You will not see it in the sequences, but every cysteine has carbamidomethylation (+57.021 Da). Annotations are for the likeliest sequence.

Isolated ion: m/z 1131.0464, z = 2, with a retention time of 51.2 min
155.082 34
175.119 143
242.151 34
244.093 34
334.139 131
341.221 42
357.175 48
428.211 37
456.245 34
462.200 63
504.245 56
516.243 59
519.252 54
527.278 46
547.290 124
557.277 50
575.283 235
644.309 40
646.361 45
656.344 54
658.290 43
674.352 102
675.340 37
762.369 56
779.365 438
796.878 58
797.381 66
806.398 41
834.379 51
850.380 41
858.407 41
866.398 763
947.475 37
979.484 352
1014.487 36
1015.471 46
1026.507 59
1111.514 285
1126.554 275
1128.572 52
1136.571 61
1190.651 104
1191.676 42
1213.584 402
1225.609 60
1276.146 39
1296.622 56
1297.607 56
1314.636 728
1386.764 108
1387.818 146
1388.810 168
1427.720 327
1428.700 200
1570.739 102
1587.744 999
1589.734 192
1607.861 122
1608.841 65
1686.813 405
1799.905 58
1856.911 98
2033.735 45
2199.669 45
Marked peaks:
1587.744	y13
866.398	y7
1314.636	y11
779.365	y6
1686.813	y14
1213.584	y10
979.484	y8
1427.720	y12
1126.554	y9
575.283	b6
175.119	y1
334.139	b3
547.290	a6
674.352	b7
1570.739	y13-NH3
1856.911	y16
462.200	b5
1799.905	y15
1297.607	y11-NH3
1296.622	y11-H2O
519.252	y4
656.344	b7-H2O
834.379	b8
557.277	b6-H2O
357.175	int DAGL
341.221	int AGLV
947.475	b9
242.151	int AGL
244.093	int QD
Peptide call: FADAGLVCITSFISPYTQDR (confidence 0.99)
Modifications: only the fixed ones
Elemental formula: C101H153N25O32S
Calculated monoisotopic mass: 2260.0834 Da
Precursor mass error: -2.3 ppm
Matched intensity: 71%
Bonds covered: 14 of 19
From protein: Bifunctional 3'-phosphoadenosine 5'-phosphosulfate synthase 1 (PAPSS1, O43252)
Protein positions: 120-139
Stretches of unproven order: F1-D3, P15-Y16, T17-D19

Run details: The biological source of the sample is Homo sapiens. Recorded for this sample: run type: fraction series; strain: Hep3B; material: cells; health: hepatocellular carcinoma; method: Q Exactive, data-dependent LC-MS/MS; fraction: fraction 18. Fragmentation type: HCD.